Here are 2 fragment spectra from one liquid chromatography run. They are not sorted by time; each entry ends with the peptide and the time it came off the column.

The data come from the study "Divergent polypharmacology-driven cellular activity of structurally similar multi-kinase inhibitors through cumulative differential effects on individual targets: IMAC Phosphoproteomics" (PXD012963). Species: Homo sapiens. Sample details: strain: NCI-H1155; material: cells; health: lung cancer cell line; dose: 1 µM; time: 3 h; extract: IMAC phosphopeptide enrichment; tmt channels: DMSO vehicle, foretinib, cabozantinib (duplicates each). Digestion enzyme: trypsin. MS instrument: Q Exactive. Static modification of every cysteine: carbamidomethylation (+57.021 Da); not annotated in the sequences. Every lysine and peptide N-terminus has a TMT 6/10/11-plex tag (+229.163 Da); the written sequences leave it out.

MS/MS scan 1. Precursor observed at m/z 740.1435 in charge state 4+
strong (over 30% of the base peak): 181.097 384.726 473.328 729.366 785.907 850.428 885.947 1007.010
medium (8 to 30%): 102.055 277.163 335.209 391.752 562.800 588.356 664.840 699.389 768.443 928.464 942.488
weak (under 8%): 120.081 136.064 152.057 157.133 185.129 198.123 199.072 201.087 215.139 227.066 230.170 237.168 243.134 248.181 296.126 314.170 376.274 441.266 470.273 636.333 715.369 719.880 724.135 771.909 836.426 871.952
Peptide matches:
1. IREYFGEFGEIEAIELPM[Oxidation]DPK - near certain
Fragment assignments: b12++ = 850.428 | b13++ = 885.947 | b10++ = 729.366 | y2 = 473.328 | b15++ = 1007.010 | b11++ = 785.907 | b14++ = 942.488 | y5-CH4SO = 768.443 | y3 = 588.356 | Imm-E = 102.055 | b7++ = 562.800 | b9++ = 664.840 | parent-CH4SO++++ = 724.135 | b8++ = 636.333 | internal EI = 243.134 | intact tag = 230.170 | y1 = 376.274 | Imm-F = 120.081 | internal IEA = 314.170 | internal AI = 185.129 | internal EI-CO = 215.139 | internal AI-CO = 157.133 | y2++ = 237.168 | internal EA = 201.087
tR = 56.0 min

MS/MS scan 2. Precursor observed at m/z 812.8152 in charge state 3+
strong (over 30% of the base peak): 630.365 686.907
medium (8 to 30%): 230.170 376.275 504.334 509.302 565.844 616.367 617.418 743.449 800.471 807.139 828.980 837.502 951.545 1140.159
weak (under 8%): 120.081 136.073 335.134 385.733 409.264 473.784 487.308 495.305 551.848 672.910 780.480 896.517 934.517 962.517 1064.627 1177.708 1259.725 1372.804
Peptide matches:
1. TKEEALELINGYIQK - near certain
Fragment assignments: b7++ = 630.365 | b8++ = 686.907 | y6 = 951.545 | y2 = 504.334 | b9++ = 743.449 | b6++ = 565.844 | b10++ = 800.471 | y5 = 837.502 | y3 = 617.418 | b11++ = 828.980 | y1 = 376.275 | parent-NH3+++ = 807.139 | b5++ = 509.302 | intact tag = 230.170 | y7 = 1064.627 | b4++ = 473.784 | b7 = 1259.725 | y4 = 780.480 | b8 = 1372.804 | y6-NH3 = 934.517 | y2-NH3 = 487.308 | internal NGY = 335.134 | y8 = 1177.708 | b3++ = 409.264
tR = 57.3 min